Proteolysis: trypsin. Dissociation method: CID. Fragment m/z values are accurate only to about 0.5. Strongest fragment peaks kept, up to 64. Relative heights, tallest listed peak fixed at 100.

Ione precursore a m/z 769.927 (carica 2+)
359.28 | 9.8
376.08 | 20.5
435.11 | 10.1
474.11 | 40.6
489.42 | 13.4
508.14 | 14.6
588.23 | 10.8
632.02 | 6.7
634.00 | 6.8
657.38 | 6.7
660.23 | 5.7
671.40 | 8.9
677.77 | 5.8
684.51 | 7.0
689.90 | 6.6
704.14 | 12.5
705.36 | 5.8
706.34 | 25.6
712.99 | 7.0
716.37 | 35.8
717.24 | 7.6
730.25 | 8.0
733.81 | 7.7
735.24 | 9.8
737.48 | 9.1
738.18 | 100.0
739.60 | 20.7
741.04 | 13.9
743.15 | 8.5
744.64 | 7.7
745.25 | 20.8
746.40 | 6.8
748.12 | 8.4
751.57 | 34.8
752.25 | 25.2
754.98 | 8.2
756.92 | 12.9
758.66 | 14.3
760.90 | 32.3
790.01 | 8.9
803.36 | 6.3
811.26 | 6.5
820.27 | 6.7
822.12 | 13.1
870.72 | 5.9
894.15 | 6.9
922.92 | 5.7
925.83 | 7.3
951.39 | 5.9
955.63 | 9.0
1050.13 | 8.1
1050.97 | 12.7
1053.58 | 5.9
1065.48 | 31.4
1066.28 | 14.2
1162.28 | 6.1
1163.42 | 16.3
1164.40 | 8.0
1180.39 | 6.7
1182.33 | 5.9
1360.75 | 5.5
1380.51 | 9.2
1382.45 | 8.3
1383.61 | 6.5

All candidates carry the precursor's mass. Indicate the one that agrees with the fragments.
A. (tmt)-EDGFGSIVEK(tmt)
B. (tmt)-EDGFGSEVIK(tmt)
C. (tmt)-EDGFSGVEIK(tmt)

B.

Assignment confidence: 99%
Annotation: y1 +K(tmt) at 376.08, y2 +I at 489.42, y3 +V at 588.23, y8 at 1065.48, y9 +D at 1180.39, b2 +(tmt)-ED at 474.11, b5 +GFG at 735.24, b6 +S at 822.12, b7 +E at 951.39, b8 +V at 1050.13, b9 +I at 1163.42, b4-H2O at 660.23, b1 or y1-NH3 at 359.28, p-H2O(2+) at 760.90, b9 M+1 at 1164.40